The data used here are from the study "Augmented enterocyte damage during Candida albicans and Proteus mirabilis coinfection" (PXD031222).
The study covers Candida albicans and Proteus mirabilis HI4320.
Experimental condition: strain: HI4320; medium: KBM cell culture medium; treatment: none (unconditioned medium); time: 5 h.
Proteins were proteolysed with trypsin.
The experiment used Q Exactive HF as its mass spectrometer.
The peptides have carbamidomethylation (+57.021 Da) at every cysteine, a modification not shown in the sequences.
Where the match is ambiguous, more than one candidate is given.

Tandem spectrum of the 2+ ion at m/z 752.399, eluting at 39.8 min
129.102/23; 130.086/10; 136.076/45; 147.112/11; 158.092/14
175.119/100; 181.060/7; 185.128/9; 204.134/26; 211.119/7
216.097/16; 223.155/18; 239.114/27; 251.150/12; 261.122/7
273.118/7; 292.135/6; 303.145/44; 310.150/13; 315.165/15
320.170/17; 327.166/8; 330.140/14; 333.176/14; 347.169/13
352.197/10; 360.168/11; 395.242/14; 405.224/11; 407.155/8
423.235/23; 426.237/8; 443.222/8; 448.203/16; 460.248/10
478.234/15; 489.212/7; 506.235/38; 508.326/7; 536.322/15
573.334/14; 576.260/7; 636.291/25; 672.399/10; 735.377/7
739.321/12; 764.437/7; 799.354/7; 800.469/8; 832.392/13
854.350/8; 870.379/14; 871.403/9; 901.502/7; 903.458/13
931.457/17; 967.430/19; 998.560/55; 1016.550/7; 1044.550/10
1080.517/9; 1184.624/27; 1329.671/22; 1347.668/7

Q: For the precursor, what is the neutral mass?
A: Neutral mass = 2 × (m/z − 1.00728) = 1502.783 Da.

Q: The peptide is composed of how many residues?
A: It has 13 residues.

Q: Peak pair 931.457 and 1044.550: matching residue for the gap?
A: Gap: 113.093 | Match: leucine or isoleucine (L/I) | Residue mass: 113.084

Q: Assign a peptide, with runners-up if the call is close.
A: YRGEPTQVIIGDR
How sure: almost certain, 99%
Alternative assignments: none found

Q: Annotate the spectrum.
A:
175.119 → y1
998.560 → y9
136.076 → immonium Y
303.145 → b2-NH3
506.235 → b4
1184.624 → y11
1329.671 → b12
320.170 → b2
931.457 → b8
158.092 → y1-NH3
330.140 → y3-NH3
573.334 → y5
347.169 → y3
832.392 → b7
360.168 → b3-NH3
1044.550 → b9
460.248 → y4
672.399 → y6
327.166 → PTQ internal
443.222 → y4-NH3
800.469 → y7
1016.550 → a9
901.502 → y8
273.118 → y2-NH3
489.212 → b4-NH3
Further peaks fit a co-eluting peptide: IATHIIDYQDEGK, 2+, precursor 751.88. Ions: y1 147.112, b2 185.128, y2 204.134, y3 333.176, b4 423.235, y4 448.203, y5 576.260, y6 739.321, y7 854.350, y8 967.430, y9 1080.517